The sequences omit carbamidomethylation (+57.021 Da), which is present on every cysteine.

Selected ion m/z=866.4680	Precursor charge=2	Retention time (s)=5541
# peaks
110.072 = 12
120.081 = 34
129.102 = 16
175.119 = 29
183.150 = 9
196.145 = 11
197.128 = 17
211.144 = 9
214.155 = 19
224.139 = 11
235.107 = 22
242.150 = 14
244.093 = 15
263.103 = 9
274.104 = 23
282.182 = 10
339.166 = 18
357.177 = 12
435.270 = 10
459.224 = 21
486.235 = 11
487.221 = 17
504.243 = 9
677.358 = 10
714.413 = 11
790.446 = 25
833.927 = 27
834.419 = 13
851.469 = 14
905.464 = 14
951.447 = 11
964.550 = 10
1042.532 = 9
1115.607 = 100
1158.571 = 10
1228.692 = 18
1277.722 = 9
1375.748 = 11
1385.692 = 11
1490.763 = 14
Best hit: QLN(deam)FIPIDLGSLSSAR
How sure: high, 98%
Elemental formula: C77H126N20O25
Calculated mass: 1730.9203 Da
Precursor mass error: +0.7 ppm
Explained intensity: 59%
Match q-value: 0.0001
Source protein: Metalloreductase STEAP2 (STEAP2, Q8NFT2)
Organism: Homo sapiens
Precursor neutral mass: 1730.921 Da
Order not shown by the fragments: Q1-L2, P6-I7, G10-A15
Fragment assignments: 120.081: imm(F) | 175.119: y1 | 183.150: internal IP-28 | 211.144: internal IP | 214.155: a2 | 224.139: b2-18 | 235.107: internal N(deam)F-28 | 242.150: b2 | 263.103: internal N(deam)F | 339.166: b3-18 | 357.177: b3 | 486.235: b4-18 | 487.221: b4-17 | 504.243: b4 | 677.358: y7 | 790.446: y8 | 905.464: y9 | 1115.607: y11 | 1228.692: y12 | 1375.748: y13

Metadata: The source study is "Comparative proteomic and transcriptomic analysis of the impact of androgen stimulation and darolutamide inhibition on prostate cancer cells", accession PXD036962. Sampled organism(s): Homo sapiens. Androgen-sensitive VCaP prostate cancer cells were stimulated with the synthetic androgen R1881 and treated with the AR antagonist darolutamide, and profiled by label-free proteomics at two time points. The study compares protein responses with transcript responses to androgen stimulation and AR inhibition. Sample conditions: strain: VCaP; material: prostate cancer cell line. Digestion protease: trypsin. Fragmentation by HCD; spectra measured on Q Exactive Plus.